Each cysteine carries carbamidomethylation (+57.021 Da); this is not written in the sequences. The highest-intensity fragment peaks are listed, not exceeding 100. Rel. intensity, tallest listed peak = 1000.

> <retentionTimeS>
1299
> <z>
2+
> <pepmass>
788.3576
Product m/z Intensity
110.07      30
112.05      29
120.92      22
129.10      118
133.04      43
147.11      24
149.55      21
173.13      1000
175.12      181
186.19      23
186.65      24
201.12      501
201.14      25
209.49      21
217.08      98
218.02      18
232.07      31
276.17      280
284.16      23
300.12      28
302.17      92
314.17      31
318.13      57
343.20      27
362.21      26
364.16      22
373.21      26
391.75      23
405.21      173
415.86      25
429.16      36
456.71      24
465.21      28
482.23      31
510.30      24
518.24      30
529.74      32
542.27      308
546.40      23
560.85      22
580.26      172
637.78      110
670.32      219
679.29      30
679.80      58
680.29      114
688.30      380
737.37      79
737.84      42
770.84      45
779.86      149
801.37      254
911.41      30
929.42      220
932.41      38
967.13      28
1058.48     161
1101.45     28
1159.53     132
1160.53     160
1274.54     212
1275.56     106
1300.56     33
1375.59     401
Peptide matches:
#1 TVTDTEQMQHETR (prob. 99%)
Modified residues: none
Chemical formula: C62H102N20O26S
Monoisotopic mass: 1574.6995 Da
Precursor mass error: +0.7 ppm
Matched intensity: 73%
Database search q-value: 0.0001
Protein match: Uncharacterized protein (GL50803_0016504, A8BA54)
Position in protein: 412-424
Organism: Giardia intestinalis
Measured neutral mass: 1574.701 Da
Order not shown by the fragments: none
Matched peaks:
175.12 y1 +R
276.17 y2 +T
405.21 y3 +E
542.27 y4 +H
670.32 y5 +Q
801.37 y6 +M
929.42 y7 +Q
465.21 y7 2+
529.74 y8 2+ +E
580.26 y9 2+ +T
1274.54 y10 +D
637.78 y10 2+
1375.59 y11 +T
688.30 y11 2+
737.84 y12 2+ +V
201.12 b2 +TV
302.17 b3 +T
518.24 b5 +DT
911.41 y7-H2O
456.71 y7-NH3 2+
679.29 y11-H2O 2+
284.16 b3-H2O
173.13 a2
217.08 int. TD
300.12 int. TDT-H2O
318.13 int. TDT
110.07 imm(H)

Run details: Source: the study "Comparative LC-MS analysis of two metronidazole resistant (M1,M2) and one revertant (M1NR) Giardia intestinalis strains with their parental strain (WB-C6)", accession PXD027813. The origin of the sample is Giardia lamblia ATCC 50803. The sample: material: trophozoite cells; medium: TYI-S-33; strain: WB-C6; genotype: parental, metronidazole sensitive. The peptides result from digestion with trypsin. Mass spectrometer: Q Exactive Plus. Fragmentation method: HCD.